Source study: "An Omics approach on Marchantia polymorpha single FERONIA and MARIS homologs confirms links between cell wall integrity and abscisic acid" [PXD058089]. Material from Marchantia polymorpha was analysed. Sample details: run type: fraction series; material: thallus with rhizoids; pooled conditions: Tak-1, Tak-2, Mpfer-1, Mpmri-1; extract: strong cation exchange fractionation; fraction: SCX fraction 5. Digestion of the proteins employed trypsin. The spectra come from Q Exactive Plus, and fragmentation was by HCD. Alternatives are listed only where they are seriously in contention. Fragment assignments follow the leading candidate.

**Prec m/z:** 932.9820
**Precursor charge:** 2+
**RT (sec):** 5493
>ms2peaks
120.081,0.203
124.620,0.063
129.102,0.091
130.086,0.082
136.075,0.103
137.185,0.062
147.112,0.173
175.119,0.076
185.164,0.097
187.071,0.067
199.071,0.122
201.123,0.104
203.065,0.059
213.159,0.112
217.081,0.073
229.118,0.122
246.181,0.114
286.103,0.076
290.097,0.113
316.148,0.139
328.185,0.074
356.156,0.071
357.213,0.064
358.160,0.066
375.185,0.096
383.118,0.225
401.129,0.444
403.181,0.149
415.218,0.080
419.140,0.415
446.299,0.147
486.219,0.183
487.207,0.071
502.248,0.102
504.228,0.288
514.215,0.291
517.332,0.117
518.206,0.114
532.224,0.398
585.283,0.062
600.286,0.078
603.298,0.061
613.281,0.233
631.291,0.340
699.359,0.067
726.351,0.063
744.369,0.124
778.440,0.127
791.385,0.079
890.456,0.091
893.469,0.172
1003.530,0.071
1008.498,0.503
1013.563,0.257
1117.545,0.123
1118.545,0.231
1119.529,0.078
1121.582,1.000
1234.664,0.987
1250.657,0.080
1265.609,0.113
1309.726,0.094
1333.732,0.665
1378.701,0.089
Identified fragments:
147.11 y1 +K
246.18 y2 +V
446.30 y4 +SI
517.33 y5 +A
778.44 y7 +NF
893.47 y8 +D
1008.50 y9 +D
1121.58 y10 +L
1234.66 y11 +I
1333.73 y12 +V
217.08 b2 +ES
419.14 b4 +SD
532.22 b5 +I
631.29 b6 +V
744.37 b7 +I
129.10 y1-H2O
130.09 y1-NH3
199.07 b2-H2O
286.10 b3-H2O
401.13 b4-H2O
514.22 b5-H2O
613.28 b6-H2O
504.23 a5
603.30 a6
185.16 int. IV-CO
201.12 int. SI
203.07 int. SD
213.16 int. IV
229.12 int. DI
290.10 int. SSD
316.15 int. SDI
328.19 int. DIV
403.18 int. SSDI
415.22 int. SDIV
120.08 F immonium
Putative peptide: ESSDIVILDDNFASIVK (prob. 0.99)
Modified residues: none
Calculated monoisotopic mass: 1863.9466 Da
Backbone bonds with an ion: 12 of 16
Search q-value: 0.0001
Protein: Calcium-transporting ATPase (AXG93_4492s1310, A0A176W5D5)
Residues whose order the peaks leave open: E1-S2, S3-D4, N11-F12, S14-I15